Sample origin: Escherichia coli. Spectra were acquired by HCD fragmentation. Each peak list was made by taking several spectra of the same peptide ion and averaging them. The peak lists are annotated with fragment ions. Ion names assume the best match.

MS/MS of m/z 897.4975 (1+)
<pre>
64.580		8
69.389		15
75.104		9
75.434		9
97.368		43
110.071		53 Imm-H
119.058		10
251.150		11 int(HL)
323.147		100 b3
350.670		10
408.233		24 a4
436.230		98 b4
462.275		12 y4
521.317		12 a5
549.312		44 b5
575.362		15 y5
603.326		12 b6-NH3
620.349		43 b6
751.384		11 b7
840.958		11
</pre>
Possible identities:
1) GQHLLAMK (99%)
Mods: none | Molecular formula: C39H68N12O10S | Calculated mass: 896.4902 Da | Bonds covered: 5 of 7 | Protein: Universal stress protein E (uspE, P0AAC0) | Order taken from the database: G1-H3